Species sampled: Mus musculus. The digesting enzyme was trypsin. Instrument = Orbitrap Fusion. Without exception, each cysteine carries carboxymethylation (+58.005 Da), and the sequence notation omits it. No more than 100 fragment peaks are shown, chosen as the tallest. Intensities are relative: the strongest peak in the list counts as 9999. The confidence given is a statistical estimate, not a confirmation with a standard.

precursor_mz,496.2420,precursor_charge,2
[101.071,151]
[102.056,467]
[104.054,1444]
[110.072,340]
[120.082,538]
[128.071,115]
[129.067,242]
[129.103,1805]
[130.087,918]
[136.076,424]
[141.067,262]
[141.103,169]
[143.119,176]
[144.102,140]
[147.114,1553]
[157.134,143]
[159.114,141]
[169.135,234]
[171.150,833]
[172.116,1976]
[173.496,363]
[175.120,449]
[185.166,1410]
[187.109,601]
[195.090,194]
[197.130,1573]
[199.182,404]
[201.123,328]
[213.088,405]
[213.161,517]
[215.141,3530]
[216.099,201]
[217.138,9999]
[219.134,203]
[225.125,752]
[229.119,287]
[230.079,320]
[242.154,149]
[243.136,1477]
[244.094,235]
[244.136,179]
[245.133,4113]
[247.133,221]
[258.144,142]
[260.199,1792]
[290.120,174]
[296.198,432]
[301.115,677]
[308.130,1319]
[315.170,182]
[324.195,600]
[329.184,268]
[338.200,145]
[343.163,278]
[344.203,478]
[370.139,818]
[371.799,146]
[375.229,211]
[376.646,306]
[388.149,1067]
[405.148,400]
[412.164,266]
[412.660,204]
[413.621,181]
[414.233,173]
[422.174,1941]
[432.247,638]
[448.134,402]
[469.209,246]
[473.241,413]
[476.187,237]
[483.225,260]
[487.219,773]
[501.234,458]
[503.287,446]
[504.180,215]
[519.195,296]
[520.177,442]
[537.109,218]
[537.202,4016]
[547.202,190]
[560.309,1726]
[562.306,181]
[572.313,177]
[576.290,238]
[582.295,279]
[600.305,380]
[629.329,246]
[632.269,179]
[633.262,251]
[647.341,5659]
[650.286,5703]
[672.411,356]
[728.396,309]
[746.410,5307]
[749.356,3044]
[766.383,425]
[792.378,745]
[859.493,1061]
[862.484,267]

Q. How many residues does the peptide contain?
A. Residue count: 8.

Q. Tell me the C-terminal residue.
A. Lysine, i.e. K.

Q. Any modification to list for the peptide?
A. None.

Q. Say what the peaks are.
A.
y1	147.114
y2	308.130
y3	422.174
y4	537.202
y5	650.286
y6	749.356
b2	243.136
y1-H2O	129.103
y1-NH3	130.087
y2-H2O	290.120
y3-NH3	405.148
y4-H2O	519.195
y4-NH3	520.177
y5-H2O	632.269
y5-NH3	633.262
b2-H2O	225.125
b3-H2O	324.195
a1	102.056
a2	215.141
internal LDN	343.163
internal LDNC	504.180

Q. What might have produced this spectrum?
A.
- ELVLDNCK [0.99]
Looks chimeric with: MLVSGAGDIK, 2+, precursor 495.77. Ions: b2 245.133, y2 260.199, b3 344.203, y3 375.229, y4 432.247, y5 503.287, y6 560.309, y7 647.341, y8 746.410, y9 859.493